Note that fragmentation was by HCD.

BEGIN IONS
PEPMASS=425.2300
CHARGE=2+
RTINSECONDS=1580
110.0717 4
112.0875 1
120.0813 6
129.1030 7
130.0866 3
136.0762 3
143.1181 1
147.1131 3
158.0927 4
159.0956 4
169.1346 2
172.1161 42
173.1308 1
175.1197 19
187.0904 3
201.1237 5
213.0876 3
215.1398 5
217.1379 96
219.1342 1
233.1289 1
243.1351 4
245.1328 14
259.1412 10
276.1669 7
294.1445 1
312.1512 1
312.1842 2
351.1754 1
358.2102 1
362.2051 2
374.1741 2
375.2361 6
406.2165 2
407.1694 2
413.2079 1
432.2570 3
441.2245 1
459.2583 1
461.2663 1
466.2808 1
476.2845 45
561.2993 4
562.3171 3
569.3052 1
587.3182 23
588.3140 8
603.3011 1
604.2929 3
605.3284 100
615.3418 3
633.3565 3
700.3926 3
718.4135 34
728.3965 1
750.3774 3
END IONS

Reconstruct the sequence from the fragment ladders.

Neutral precursor mass: 848.445 Da, from m/z 425.2300 at charge 2+.

The y ions, taken from the C-terminus, build up from water plus a proton (19.018):
y1 175.1197: +156.1019 = R
y2 276.1669: +101.0472 = T
y3 375.2361: +99.0692 = V
y4 476.2845: +101.0484 = T
y5 605.3284: +129.0439 = E
y6 718.4135: +113.0851 = L/I
Difference between MH+ and the last y ion: 131.04 = M

Series: b; read from: N-terminus; start: a proton (1.007):
b2 245.1328: +244.1255 = a gap that fits F + P, or L/I + M (order open)
b3 374.1741: +129.0413 = E

The matched peptide reads MLETVTR and has a calculated mass of 848.443 Da. Telling L from I takes more than these masses.

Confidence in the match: 99%
Annotated peaks: {"y5": 605.3284, "a2": 217.1379, "y4": 476.2845, "y6": 718.4135, "y5-18": 587.3182, "y1": 175.1197, "b2": 245.1328, "y2-17": 259.1412, "y2": 276.1669, "y3": 375.2361, "TV internal": 201.1237, "LE-28 internal": 215.1398, "LE internal": 243.1351, "y1-17": 158.0927, "b3": 374.1741, "y3-17": 358.2102, "y4-17": 459.2583, "TV-28 internal": 173.1308, "imm R-17": 112.0875}